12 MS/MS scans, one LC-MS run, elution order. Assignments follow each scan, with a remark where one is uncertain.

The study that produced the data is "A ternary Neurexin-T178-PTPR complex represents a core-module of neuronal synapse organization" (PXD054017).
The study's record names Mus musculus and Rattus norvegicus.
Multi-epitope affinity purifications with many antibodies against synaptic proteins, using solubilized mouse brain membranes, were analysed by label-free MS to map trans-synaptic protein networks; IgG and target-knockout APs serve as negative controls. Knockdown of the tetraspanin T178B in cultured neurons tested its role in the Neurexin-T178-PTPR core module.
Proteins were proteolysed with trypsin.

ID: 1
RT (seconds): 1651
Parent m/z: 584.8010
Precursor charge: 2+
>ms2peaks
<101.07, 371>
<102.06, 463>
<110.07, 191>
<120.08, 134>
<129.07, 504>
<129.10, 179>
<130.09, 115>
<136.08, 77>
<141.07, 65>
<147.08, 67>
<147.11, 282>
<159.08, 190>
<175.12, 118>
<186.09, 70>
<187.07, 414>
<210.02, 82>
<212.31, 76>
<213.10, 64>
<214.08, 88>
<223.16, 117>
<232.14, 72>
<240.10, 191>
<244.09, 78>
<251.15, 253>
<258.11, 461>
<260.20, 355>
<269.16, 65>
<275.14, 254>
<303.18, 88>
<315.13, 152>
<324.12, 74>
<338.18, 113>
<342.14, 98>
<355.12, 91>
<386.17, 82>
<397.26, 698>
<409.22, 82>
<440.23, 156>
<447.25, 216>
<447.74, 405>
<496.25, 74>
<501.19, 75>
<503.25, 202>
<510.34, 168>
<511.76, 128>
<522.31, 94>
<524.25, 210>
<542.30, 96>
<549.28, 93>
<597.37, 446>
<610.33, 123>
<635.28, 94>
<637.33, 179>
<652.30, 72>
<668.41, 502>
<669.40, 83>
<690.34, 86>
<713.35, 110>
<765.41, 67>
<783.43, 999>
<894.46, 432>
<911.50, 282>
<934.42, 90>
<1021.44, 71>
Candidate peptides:
* AGEQDASIHLK: 99%
Elemental formula: C49H81N15O18; Theoretical neutral mass: 1167.5884 Da; Bond coverage: 10 of 10
Assignments:
- 101.07: a(2)+
- 102.06: imm E
- 110.07: imm H
- 129.07: b(2)+
- 129.10: y(1)-H2O+
- 130.09: y(1)-NH3+
- 141.07: internal AS-H2O
- 147.11: y(1)+
- 159.08: internal AS
- 187.07: internal GE
- 223.16: internal IH-CO
- 240.10: b(3)-H2O+
- 244.09: internal QD
- 251.15: internal IH
- 258.11: b(3)+
- 260.20: y(2)+
- 315.13: internal GEQ
- 338.18: internal SIH
- 386.17: b(4)+
- 397.26: y(3)+
- 409.22: internal ASIH
- 447.25: y(8)-H2O++
- 447.74: y(8)-NH3++
- 501.19: b(5)+
- 510.34: y(4)+
- 511.76: y(9)-H2O++
- 549.28: y(10)++
- 597.37: y(5)+
- 668.41: y(6)+
- 783.43: y(7)+
- 894.46: y(8)-NH3+
- 911.50: y(8)+

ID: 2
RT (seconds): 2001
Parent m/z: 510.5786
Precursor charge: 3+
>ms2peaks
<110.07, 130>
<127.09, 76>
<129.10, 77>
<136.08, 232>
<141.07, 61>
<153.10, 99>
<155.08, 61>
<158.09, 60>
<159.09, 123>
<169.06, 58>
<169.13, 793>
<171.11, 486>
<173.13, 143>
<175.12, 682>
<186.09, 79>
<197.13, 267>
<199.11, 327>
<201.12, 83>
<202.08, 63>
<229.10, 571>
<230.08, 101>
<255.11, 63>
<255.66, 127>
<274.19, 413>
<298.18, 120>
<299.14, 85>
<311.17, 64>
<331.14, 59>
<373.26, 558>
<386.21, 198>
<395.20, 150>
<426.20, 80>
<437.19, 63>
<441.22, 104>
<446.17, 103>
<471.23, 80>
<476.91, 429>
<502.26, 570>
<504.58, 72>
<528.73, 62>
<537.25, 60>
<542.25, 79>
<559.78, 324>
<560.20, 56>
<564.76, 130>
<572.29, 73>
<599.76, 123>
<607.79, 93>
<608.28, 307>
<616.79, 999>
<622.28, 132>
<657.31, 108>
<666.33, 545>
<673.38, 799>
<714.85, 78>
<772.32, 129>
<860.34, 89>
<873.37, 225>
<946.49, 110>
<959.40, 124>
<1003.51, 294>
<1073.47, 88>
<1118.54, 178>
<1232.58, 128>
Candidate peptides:
* ANSALSLTDTDHER: 90%
Elemental formula: C61H100N20O26; Theoretical neutral mass: 1528.7118 Da; Bond coverage: 6 of 13
Assignments:
- 110.07: imm H
- 158.09: a(2)+
- 169.06: b(2)-NH3+
- 175.12: y(1)+
- 186.09: b(2)+
- 255.11: b(3)-H2O+
- 437.19: y(7)++
- 441.22: y(3)+
- 528.73: y(9)-NH3++
- 537.25: y(9)++
- 772.32: y(6)+
- 873.37: y(7)+
- 1073.47: y(9)+

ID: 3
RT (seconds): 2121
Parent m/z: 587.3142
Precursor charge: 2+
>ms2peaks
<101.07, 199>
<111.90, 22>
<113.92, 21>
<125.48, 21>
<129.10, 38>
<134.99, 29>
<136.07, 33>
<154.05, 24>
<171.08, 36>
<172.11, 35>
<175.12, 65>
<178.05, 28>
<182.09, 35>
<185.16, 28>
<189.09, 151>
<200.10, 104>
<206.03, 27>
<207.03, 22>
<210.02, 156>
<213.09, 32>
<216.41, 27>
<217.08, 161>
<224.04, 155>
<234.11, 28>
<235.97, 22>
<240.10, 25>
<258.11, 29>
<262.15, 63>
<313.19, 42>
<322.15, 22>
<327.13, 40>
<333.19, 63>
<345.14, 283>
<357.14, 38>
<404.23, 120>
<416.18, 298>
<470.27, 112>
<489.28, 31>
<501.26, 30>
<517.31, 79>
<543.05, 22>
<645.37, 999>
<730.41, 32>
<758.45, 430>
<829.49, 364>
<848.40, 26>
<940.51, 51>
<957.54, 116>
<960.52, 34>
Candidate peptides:
* SEQAIGAIAASR: 99%
Elemental formula: C48H84N16O18; Theoretical neutral mass: 1172.6149 Da; Bond coverage: 9 of 11
Assignments:
- 101.07: imm Q
- 172.11: internal QA-CO
- 175.12: y(1)+
- 189.09: a(2)+
- 200.10: internal QA
- 217.08: b(2)+
- 240.10: internal EQ-H2O
- 258.11: internal EQ
- 262.15: y(2)+
- 313.19: internal QAI
- 327.13: b(3)-H2O+
- 333.19: y(3)+
- 345.14: b(3)+
- 404.23: y(4)+
- 416.18: b(4)+
- 470.27: y(10)-H2O++
- 517.31: y(5)+
- 645.37: y(7)+
- 758.45: y(8)+
- 829.49: y(9)+
- 940.51: y(10)-NH3+
- 957.54: y(10)+

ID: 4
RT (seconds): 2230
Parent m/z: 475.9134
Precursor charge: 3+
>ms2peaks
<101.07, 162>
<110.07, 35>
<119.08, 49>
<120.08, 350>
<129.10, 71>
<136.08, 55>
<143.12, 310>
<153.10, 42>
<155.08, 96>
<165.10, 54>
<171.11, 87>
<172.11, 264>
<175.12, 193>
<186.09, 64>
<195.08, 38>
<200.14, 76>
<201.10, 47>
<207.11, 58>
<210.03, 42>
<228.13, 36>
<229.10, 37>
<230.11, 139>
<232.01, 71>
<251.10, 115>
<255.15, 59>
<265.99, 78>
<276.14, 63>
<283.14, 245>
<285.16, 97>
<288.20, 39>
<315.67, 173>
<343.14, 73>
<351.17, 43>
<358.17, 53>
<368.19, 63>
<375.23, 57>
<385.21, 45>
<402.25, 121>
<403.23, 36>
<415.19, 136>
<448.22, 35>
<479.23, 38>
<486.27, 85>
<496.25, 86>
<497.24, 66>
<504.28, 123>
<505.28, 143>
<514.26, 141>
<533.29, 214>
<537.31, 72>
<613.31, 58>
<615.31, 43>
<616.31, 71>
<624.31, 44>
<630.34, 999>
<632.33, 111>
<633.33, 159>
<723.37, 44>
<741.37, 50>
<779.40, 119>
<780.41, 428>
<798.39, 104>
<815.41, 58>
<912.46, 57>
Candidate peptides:
* TQQGVPGQPMNLR: 99%
Elemental formula: C59H100N20O19S; Theoretical neutral mass: 1424.7194 Da; Bond coverage: 10 of 12
Assignments:
- 101.07: imm Q
- 175.12: y(1)+
- 230.11: b(2)+
- 283.14: internal PGQ
- 285.16: internal QGV
- 288.20: y(2)+
- 315.67: y(5)++
- 343.14: internal PMN
- 358.17: b(3)+
- 385.21: y(3)-NH3+
- 402.25: y(3)+
- 415.19: b(4)+
- 448.22: y(8)-NH3++
- 486.27: a(5)+
- 496.25: b(5)-H2O+
- 497.24: b(5)-NH3+
- 514.26: b(5)+
- 533.29: y(4)+
- 613.31: y(5)-NH3+
- 630.34: y(5)+
- 741.37: y(6)-NH3+
- 798.39: y(7)-NH3+
- 815.41: y(7)+
- 912.46: y(8)+
Further peaks fit a co-eluting peptide: AVFQESIR/2 at m/z 475.26, with b(2)+ 171.11, y(3)+ 375.23, y(4)+ 504.28, y(5)+ 632.33, y(6)+ 779.40

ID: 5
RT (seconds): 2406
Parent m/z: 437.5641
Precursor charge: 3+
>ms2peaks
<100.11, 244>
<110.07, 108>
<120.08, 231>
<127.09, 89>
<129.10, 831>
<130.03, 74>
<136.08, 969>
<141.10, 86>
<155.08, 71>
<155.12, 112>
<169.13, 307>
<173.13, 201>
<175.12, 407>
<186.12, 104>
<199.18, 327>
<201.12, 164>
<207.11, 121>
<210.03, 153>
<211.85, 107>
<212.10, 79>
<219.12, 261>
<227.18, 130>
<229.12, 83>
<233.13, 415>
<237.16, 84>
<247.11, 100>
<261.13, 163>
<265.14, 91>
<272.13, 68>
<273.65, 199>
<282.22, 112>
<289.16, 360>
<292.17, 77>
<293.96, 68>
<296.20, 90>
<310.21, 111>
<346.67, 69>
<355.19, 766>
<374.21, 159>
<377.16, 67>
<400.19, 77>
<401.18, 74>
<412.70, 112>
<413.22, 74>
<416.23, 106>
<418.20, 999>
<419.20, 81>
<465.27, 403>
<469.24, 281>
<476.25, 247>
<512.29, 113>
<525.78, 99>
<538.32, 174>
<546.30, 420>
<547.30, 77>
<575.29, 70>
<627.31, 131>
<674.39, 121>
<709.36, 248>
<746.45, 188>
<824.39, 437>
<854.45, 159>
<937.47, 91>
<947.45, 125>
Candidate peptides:
* M(ox)LLIDYKENR: 99%
Elemental formula: C57H95N15O18S; Theoretical neutral mass: 1309.6700 Da; Bond coverage: 8 of 9
Assignments:
- 136.08: imm Y
- 175.12: y(1)+
- 199.18: internal LL-CO
- 201.12: internal ID-CO
- 227.18: internal LL
- 229.12: internal ID
- 233.13: a(2)+
- 261.13: b(2)+
- 265.14: y(4)-NH3++
- 272.13: y(2)-NH3+
- 273.65: y(4)++
- 289.16: y(2)+
- 292.17: internal YK
- 310.21: b(3)-CH4SO+
- 346.67: y(5)-NH3++
- 355.19: y(5)++
- 374.21: b(3)+
- 400.19: y(3)-H2O+
- 401.18: y(3)-NH3+
- 412.70: y(6)++
- 416.23: prec-CH4SO+++
- 418.20: y(3)+
- 469.24: y(7)++
- 525.78: y(8)++
- 538.32: b(5)-CH4SO+
- 546.30: y(4)+
- 709.36: y(5)+
- 824.39: y(6)+
- 937.47: y(7)+

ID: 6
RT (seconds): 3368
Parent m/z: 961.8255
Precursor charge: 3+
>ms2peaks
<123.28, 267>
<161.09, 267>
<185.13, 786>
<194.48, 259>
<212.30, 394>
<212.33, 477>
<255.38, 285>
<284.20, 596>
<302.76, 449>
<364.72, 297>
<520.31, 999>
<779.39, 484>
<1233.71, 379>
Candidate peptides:
* ALVVTIQEAHGLPVM(ox)DGQTQGSDPYIK: 60%
Assignments:
- 185.13: b(2)+
- 284.20: b(3)+
- 520.31: y(4)+
- 779.39: y(7)+

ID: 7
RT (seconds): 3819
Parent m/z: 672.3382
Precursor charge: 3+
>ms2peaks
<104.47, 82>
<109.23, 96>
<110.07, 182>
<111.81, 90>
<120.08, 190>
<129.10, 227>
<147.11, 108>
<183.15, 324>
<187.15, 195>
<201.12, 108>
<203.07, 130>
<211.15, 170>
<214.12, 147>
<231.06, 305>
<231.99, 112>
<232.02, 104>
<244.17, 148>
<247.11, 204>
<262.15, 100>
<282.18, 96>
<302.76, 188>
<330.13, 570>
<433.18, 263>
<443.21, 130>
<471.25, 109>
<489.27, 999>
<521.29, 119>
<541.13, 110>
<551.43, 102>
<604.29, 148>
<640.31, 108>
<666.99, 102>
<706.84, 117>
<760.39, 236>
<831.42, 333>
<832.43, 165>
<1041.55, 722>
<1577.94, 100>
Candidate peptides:
* DDVIGEVM(ox)VPLAGVDPSTGK: 90%
Elemental formula: C86H143N21O32S; Theoretical neutral mass: 2013.9929 Da; Bond coverage: 9 of 19
Assignments:
- 129.10: y(1)-H2O+
- 147.11: y(1)+
- 183.15: internal PL-CO
- 203.07: a(2)+
- 211.15: internal PL
- 231.06: b(2)+
- 247.11: internal VM(ox)
- 282.18: internal PLA
- 330.13: b(3)+
- 433.18: internal GEVM(ox)
- 443.21: b(4)+
- 471.25: y(5)-H2O+
- 489.27: y(5)+
- 521.29: y(11)++
- 604.29: y(6)+
- 760.39: y(8)+
- 831.42: y(9)+
- 1041.55: y(11)+

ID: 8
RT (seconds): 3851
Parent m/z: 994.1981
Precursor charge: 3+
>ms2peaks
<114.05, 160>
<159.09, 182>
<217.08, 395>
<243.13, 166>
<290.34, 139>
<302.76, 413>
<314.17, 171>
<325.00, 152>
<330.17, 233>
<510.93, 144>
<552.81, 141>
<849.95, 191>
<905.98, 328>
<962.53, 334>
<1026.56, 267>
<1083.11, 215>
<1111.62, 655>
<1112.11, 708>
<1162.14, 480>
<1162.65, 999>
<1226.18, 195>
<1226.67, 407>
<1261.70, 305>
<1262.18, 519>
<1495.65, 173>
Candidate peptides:
* SELEAQTGLQILQTGVGQREESAAVLPR: 90%
Elemental formula: C126H214N38O45; Theoretical neutral mass: 2979.5625 Da; Bond coverage: 10 of 27; Protein: Receptor-type tyrosine-protein phosphatase-like N (Ptprn, Q63259); Residues: 543-570; Organism: Rattus norvegicus
Assignments:
- 217.08: b(2)+
- 243.13: internal EL
- 314.17: internal LEA
- 330.17: b(3)+
- 905.98: y(17)++
- 962.53: y(18)++
- 1026.56: y(19)++
- 1083.11: y(20)++
- 1111.62: y(21)++
- 1162.14: y(22)++
- 1162.65: y(22)++ iso1
- 1226.18: y(23)++
- 1226.67: y(23)++ iso1
- 1261.70: y(24)++

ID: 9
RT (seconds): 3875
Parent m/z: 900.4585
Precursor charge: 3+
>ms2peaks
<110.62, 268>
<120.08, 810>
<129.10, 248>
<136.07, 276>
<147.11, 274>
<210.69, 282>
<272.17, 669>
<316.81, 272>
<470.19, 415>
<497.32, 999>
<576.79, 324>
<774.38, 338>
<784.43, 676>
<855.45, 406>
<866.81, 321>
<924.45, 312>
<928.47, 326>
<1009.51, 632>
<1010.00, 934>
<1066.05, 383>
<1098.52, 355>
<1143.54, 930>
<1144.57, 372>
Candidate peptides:
* VPEDQIGLSGGVASFVC(cam)QATGEPKPR: 90%
Elemental formula: C116H187N33O39S; Theoretical neutral mass: 2698.3385 Da; Bond coverage: 9 of 25; Protein: Receptor-type tyrosine-protein phosphatase F (Ptprf, Q64604); Residues: 38-63; Organism: Rattus norvegicus
Assignments:
- 120.08: imm F
- 272.17: y(2)+
- 470.19: internal PEDQ
- 497.32: y(4)+
- 774.38: y(14)++
- 784.43: y(7)+
- 855.45: y(8)+
- 924.45: y(18)++
- 1009.51: y(20)++
- 1010.00: y(20)++ iso1
- 1066.05: y(21)++
- 1143.54: y(10)+

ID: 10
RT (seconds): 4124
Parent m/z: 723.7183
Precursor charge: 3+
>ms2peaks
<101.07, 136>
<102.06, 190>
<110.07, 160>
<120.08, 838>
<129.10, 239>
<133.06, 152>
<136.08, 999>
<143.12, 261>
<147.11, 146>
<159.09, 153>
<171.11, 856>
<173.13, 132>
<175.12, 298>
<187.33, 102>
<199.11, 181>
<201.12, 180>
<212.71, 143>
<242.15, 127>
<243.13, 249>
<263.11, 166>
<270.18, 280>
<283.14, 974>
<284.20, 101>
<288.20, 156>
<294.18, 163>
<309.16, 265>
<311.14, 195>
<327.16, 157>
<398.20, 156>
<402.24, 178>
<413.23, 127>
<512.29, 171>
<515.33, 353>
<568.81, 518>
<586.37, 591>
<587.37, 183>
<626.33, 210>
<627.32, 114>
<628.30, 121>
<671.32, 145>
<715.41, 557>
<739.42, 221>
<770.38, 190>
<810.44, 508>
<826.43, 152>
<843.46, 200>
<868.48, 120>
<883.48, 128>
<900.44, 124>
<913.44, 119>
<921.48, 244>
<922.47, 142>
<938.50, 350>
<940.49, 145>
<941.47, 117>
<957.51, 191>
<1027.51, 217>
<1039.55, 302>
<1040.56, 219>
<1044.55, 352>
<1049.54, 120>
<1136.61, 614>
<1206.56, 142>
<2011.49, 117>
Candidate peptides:
* VAVLEEELELSNQEALNLR: 99%
Elemental formula: C93H157N25O34; Theoretical neutral mass: 2168.1325 Da; Bond coverage: 13 of 18
Assignments:
- 101.07: imm Q
- 102.06: imm E
- 143.12: a(2)+
- 171.11: b(2)+
- 175.12: y(1)+
- 270.18: b(3)+
- 284.20: internal AVL
- 288.20: y(2)+
- 402.24: y(3)+
- 413.23: y(7)-H2O++
- 515.33: y(4)+
- 586.37: y(5)+
- 715.41: y(6)+
- 770.38: b(7)+
- 826.43: y(7)-NH3+
- 843.46: y(7)+
- 883.48: b(8)+
- 940.49: y(8)-NH3+
- 941.47: y(16)-H2O++
- 957.51: y(8)+
- 1027.51: y(9)-NH3+
- 1044.55: y(9)+

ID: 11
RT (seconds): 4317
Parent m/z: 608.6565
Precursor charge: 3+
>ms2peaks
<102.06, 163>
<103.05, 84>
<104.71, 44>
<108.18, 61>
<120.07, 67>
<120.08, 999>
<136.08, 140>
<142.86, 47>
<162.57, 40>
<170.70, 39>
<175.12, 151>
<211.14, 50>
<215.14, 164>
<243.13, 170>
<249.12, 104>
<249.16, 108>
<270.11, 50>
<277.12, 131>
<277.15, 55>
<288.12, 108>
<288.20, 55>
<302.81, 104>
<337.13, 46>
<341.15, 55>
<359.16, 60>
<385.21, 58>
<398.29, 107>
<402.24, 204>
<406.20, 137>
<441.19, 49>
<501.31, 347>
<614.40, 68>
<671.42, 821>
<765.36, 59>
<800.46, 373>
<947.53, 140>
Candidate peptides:
* LEYISEAAFEGLVNLR: 99%
Elemental formula: C83H130N20O26; Theoretical neutral mass: 1822.9465 Da; Bond coverage: 10 of 15
Assignments:
- 102.06: imm E
- 120.08: imm F
- 136.08: imm Y
- 175.12: y(1)+
- 215.14: a(2)+
- 243.13: b(2)+
- 249.12: internal FE-CO
- 270.11: internal SEA-H2O
- 277.12: internal FE
- 288.12: internal SEA
- 288.20: y(2)+
- 402.24: y(3)+
- 406.20: b(3)+
- 501.31: y(4)+
- 614.40: y(5)+
- 671.42: y(6)+
- 800.46: y(7)+
- 947.53: y(8)+

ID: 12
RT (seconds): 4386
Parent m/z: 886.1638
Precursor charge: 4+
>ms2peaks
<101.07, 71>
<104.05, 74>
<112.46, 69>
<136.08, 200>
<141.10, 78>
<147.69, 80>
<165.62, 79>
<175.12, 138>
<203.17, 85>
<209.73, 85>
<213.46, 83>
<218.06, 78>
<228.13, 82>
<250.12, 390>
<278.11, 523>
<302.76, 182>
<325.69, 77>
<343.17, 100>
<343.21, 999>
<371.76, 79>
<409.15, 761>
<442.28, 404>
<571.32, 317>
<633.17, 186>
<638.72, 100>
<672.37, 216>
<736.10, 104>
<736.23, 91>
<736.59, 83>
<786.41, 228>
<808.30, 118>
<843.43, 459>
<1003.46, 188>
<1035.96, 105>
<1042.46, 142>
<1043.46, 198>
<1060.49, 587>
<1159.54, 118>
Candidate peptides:
* NYMVQTEDQYSFIHEALLEAVGC(cam)GNTEVPAR: 90%
Elemental formula: C153H233N41O52S2; Theoretical neutral mass: 3540.6290 Da; Bond coverage: 11 of 30
Assignments:
- 101.07: imm Q
- 104.05: imm M
- 136.08: imm Y
- 175.12: y(1)+
- 218.06: internal GC(cam)
- 228.13: internal VQ
- 250.12: a(2)+
- 278.11: b(2)+
- 343.21: y(3)+
- 409.15: b(3)+
- 442.28: y(4)+
- 571.32: y(5)+
- 672.37: y(6)+
- 786.41: y(7)+
- 843.43: y(8)+
- 1003.46: y(9)+
- 1043.46: y(10)-NH3+
- 1060.49: y(10)+